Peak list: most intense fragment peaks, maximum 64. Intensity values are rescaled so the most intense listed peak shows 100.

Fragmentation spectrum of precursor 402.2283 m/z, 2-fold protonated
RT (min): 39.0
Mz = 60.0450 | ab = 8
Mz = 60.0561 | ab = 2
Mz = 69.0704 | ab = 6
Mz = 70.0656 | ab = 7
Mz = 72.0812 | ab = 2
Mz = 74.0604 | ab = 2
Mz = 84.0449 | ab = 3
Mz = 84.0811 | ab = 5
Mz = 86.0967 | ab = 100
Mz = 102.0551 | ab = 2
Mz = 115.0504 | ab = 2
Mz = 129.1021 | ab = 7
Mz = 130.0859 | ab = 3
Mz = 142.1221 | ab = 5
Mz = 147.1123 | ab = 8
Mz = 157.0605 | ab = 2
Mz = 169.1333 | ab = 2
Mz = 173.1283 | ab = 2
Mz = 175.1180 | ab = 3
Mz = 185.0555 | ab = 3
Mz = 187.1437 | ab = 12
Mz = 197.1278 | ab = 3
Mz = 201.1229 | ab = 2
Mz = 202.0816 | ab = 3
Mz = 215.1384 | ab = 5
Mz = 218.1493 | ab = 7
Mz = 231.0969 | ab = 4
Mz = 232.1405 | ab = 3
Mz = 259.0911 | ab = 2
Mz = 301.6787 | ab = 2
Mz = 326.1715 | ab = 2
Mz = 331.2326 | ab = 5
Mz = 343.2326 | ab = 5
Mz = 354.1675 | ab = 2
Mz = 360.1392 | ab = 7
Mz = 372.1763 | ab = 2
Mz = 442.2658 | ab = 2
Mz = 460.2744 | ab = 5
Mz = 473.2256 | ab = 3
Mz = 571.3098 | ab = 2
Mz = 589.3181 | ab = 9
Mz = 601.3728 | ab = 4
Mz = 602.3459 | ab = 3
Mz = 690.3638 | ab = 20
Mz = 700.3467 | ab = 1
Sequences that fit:
- ITEELAK - 75%
- LTEELAK - 20%
I/L variants: identical fragment masses.
Ion assignments, taking the likeliest candidate:
| m/z | ion |
|---|---|
| 74.0604 | immonium T |
| 84.0449 | immonium E-H2O |
| 84.0811 | immonium K-NH3 |
| 86.0967 | immonium L/I |
| 102.0551 | immonium E |
| 129.1021 | y1-H2O |
| 130.0859 | y1-NH3 |
| 147.1123 | y1 |
| 187.1437 | a2 |
| 197.1278 | b2-H2O |
| 201.1229 | y2-NH3 |
| 215.1384 | b2 |
| 218.1493 | y2 |
| 231.0969 | TE internal |
| 259.0911 | EE internal |
| 326.1715 | b3-H2O |
| 331.2326 | y3 |
| 354.1675 | EEL-H2O internal |
| 360.1392 | TEE internal |
| 372.1763 | EEL internal |
| 442.2658 | y4-H2O |
| 460.2744 | y4 |
| 473.2256 | b4 |
| 571.3098 | y5-H2O |
| 589.3181 | y5 |
| 690.3638 | y6 |

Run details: In terms of species, the sample is from Saccharomyces cerevisiae. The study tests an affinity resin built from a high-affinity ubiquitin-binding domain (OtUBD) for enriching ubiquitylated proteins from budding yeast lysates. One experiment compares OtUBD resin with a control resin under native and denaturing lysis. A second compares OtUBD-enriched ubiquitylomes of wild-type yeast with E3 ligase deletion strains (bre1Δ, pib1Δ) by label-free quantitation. Sample details: material: whole cell lysate, affinity pulldown eluate; medium: YPD; time: mid-exponential phase. Enzyme used for proteolysis: trypsin. Spectra from Q Exactive.